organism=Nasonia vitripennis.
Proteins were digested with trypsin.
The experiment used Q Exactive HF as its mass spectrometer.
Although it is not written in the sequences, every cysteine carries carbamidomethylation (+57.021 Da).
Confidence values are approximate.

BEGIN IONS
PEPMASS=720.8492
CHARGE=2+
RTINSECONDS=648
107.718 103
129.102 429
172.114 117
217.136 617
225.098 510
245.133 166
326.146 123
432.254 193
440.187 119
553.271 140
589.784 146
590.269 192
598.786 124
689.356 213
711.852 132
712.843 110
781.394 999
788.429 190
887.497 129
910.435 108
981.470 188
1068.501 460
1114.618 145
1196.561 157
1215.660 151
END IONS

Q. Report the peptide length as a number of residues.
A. Peptide length = 12 residues.

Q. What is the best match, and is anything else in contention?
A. MIQSAEPHDERK - very strong

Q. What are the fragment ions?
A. y1-H2O+ at 129.102, a2+ at 217.136, b2+ at 245.133, y3+ at 432.254, y10-H2O++ at 589.784, y10-NH3++ at 590.269, y10++ at 598.786, y6+ at 781.394, y7+ at 910.435, y8+ at 981.470, y9+ at 1068.501, y10+ at 1196.561
Probable second peptide in the scan: SHTNIVVGKDNQK, charge 2, m/z 720.38; its peaks: b2+ at 225.098, b3+ at 326.146, b4+ at 440.187, b5+ at 553.271, y6+ at 689.356, y8+ at 887.497, y10+ at 1114.618, y11+ at 1215.660